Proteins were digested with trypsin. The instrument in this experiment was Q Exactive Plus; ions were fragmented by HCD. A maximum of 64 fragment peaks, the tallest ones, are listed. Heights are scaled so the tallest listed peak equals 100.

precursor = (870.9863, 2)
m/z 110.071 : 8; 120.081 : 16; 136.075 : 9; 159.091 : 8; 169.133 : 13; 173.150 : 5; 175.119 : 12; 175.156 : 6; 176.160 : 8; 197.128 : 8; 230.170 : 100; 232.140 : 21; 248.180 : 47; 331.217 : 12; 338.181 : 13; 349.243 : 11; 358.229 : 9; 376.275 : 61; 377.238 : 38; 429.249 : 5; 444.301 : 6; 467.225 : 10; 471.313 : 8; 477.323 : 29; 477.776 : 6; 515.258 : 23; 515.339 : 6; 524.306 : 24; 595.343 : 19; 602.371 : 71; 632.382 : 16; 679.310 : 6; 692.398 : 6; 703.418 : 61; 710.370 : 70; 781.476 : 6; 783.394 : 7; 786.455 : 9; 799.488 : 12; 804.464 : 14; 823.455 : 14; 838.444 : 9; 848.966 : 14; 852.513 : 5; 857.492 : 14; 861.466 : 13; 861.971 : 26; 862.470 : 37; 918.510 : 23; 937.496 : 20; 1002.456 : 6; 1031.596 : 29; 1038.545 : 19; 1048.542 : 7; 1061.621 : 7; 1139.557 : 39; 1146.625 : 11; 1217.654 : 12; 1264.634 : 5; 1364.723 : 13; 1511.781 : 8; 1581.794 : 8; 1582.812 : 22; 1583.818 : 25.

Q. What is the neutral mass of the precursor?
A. The m/z less the proton mass (1.00728), all multiplied by 2, is 1739.958 Da.

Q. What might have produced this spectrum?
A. [TMT6plex]-FFADINTPETK[TMT6plex], 99%

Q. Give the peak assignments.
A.
m/z 120.081: F immonium
m/z 230.170: cleaved tag
m/z 349.243: a1
m/z 376.275: y1
m/z 377.238: b1
m/z 477.323: y2
m/z 524.306: b2
m/z 595.343: b3
m/z 703.418: y4
m/z 710.370: b4
m/z 786.455: y5-H2O
m/z 804.464: y5
m/z 823.455: b5
m/z 861.971: precursor-H2O++
m/z 862.470: precursor-NH3++
m/z 918.510: y6
m/z 937.496: b6
m/z 1031.596: y7
m/z 1038.545: b7
m/z 1146.625: y8
m/z 1217.654: y9
m/z 1264.634: b9
m/z 1364.723: y10

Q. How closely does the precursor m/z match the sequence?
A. Since the calculated m/z is 870.9823, the error works out to +4.6 ppm.

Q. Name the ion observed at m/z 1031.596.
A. Ion: y7. m/z: 1031.596. Corresponds to the last 7 residues (INTPETK), charge 1+.